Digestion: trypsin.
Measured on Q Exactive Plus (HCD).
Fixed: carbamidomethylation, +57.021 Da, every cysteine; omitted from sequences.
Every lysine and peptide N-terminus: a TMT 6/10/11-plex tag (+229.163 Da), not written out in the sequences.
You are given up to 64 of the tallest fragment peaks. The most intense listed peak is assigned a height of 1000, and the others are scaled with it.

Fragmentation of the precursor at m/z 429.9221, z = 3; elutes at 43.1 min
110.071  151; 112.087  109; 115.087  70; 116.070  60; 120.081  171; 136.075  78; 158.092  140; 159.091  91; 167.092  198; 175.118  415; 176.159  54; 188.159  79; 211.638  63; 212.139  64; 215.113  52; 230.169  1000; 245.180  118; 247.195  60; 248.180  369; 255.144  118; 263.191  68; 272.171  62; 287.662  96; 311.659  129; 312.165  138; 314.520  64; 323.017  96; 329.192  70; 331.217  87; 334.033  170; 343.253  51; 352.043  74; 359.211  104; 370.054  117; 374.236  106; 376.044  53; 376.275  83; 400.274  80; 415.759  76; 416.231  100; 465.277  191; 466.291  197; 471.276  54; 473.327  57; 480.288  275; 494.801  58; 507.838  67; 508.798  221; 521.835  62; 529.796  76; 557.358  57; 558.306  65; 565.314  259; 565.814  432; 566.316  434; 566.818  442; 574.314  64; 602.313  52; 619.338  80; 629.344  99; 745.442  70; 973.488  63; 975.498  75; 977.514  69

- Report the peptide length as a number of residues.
  It has 7 residues.

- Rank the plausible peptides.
  EGWKGPR (99%)

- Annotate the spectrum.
  imm. R-NH3 at 112.09; y1-NH3 at 158.09; imm. W at 159.09; y1 at 175.12; cleaved tag at 230.17; y2-NH3 at 255.14; y2 at 272.17; y3-NH3 at 312.17; y3 at 329.19; a1 at 331.22; b1 at 359.21; b2 at 416.23; y6++ at 465.28; b4++ at 480.29; b5++ at 508.80; a3 at 574.31; b3 at 602.31

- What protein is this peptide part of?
  DAZ-associated protein 1 (Dazap1, Q3U878), residues 99 to 105.

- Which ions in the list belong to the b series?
  b1, b2, b3, b4 and b5.

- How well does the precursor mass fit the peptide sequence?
  Taking 429.9240 as the calculated m/z, the error equals -4.4 ppm.